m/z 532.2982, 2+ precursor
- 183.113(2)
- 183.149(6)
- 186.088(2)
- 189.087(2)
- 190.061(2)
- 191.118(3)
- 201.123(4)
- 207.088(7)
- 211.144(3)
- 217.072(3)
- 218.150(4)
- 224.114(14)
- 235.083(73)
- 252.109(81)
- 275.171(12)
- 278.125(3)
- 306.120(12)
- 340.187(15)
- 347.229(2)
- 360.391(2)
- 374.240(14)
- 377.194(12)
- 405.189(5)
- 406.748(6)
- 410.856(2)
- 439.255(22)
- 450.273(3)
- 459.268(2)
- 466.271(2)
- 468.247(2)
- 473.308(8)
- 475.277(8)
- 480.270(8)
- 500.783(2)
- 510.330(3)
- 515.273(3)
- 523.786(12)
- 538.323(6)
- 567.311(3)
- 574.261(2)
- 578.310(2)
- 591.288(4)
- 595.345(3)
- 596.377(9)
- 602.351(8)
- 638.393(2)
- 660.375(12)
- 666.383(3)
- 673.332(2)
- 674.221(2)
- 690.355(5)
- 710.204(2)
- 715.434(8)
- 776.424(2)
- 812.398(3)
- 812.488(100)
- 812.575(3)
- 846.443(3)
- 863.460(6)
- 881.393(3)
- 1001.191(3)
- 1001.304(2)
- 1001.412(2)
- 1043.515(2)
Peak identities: [(812.488, "y8"), (252.109, "b2"), (235.083, "b2-NH3"), (439.255, "PIEV internal"), (340.187, "PIE internal"), (224.114, "a2"), (374.240, "y4"), (523.786, "precursor-NH3^2+"), (275.171, "y3"), (602.351, "y6"), (715.434, "y7"), (475.277, "y9^2+"), (473.308, "y5"), (406.748, "y8^2+"), (538.323, "PIEVV internal"), (183.149, "PI-CO internal"), (690.355, "b6"), (201.123, "y2-NH3"), (591.288, "b5"), (218.150, "y2"), (211.144, "PI internal"), (595.345, "PIEVVG internal"), (846.443, "b8"), (466.271, "y9-H2O^2+"), (673.332, "b6-NH3"), (574.261, "b5-NH3")]
Assignment: NHPIEVVGAK (0.99)
PTMs: none; Elemental formula: C47H78N14O14; Calculated mass: 1062.5822 Da; Error: -0.3 ppm; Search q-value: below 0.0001; Protein: Ketol-acid reductoisomerase (NADP(+)) (ilvC, Q8KER7); Position in protein: 310-319; Protein's organism: Chlorobaculum tepidum

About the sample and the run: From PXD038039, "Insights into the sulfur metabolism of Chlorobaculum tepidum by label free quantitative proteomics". The origin of the sample is Chlorobaculum tepidum TLS. Recorded for this sample: material: whole cell lysate; time: 40 hours post incubation. Peptides were generated by digestion with trypsin. The fragmentation method was HCD.